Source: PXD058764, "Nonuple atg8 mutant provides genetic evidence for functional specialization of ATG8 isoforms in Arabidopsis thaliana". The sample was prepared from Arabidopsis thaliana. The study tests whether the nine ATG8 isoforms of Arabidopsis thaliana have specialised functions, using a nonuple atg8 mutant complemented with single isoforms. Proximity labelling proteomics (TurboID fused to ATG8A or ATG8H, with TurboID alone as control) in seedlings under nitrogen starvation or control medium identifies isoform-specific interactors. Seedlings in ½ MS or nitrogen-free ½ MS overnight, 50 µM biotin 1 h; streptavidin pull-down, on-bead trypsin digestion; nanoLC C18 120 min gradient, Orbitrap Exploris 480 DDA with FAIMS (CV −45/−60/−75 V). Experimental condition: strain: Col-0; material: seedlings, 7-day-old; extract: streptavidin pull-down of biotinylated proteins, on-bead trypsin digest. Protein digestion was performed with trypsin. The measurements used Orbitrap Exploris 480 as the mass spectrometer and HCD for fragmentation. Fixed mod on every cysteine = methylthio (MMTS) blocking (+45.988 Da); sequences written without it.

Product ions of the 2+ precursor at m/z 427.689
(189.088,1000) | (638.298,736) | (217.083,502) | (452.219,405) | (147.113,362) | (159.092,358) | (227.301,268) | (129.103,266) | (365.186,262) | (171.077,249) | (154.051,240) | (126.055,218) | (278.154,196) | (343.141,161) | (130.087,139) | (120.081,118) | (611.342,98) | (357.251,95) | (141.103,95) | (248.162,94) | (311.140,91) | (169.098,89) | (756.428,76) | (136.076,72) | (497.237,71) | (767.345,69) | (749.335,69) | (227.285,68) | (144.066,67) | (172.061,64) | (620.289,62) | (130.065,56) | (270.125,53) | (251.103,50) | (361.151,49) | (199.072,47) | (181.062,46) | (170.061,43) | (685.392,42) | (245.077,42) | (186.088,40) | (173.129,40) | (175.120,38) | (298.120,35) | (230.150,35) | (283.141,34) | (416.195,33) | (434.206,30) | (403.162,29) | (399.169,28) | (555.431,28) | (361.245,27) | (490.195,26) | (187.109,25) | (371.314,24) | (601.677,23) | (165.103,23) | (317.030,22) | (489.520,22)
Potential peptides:
1) SEWSSMK (very high)
Mods: none
Molecular formula: C36H55N9O13S
Theoretical neutral mass: 853.3640 Da
Matched intensity: 64%
Measured neutral mass: 853.363 Da
Identified fragments:
a(2) 189.088
y(5) 638.298
b(2) 217.083
y(4) 452.219
y(1) 147.113
W immonium 159.092
y(1)-H2O 129.103
y(3) 365.186
y(2) 278.154
int WSS-H2O 343.141
y(1)-NH3 130.087
y(5)-NH3^2 311.140
y(6) 767.345
y(6)-H2O 749.335
y(5)-H2O 620.289
int WSS 361.151
b(2)-H2O 199.072
y(4)-H2O 434.206
b(3) 403.162
b(4) 490.195